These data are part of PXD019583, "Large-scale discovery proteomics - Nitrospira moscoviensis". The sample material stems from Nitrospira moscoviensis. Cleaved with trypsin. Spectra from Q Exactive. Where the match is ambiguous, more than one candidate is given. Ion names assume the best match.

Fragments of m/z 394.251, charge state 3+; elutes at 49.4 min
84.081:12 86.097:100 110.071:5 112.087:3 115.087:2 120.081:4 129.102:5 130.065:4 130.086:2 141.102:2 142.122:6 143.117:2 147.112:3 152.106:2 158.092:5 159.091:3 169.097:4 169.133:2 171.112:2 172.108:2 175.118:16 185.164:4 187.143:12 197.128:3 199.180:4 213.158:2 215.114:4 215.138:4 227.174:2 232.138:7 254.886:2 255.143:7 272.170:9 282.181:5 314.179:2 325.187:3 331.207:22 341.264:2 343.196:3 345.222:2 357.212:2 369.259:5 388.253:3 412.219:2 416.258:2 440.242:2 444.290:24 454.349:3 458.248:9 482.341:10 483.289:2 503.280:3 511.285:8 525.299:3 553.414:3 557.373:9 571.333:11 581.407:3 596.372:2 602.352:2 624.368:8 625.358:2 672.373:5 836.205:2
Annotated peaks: 84.081 imm(K-NH3), 86.097 imm(L/I), 112.087 imm(R-NH3), 141.102 PA-CO internal, 158.092 y1-NH3, 169.097 PA internal, 169.133 VP-CO internal, 175.118 y1, 185.164 IV-CO internal, 197.128 VP internal, 199.180 LL-CO internal, 213.158 IV internal, 215.114 y2-NH3, 227.174 LL internal, 232.138 y2, 282.181 PAL internal, 314.179 y3-NH3, 325.187 b3-H2O, 331.207 y3, 343.196 b3, 444.290 y4, 483.289 a5, 511.285 b5, 557.373 y5, 596.372 a6, 624.368 b6
Proposed peptide: KDVPALLIVGR
Probability correct: 0.99
Formula: C54H97N15O14; Calculated mass: 1179.7339 Da; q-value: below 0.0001; Taxon: Nitrospira moscoviensis; Observed mass: 1179.731 Da; Residues the ladder does not order: K1-V3, P4-A5
Further peaks fit a co-eluting peptide: RLVLVVDGLAK (3+), giving 147.112 y1, 369.259 b3, 388.253 y4, 482.341 b4, 503.280 y5, 581.407 b5, 602.352 y6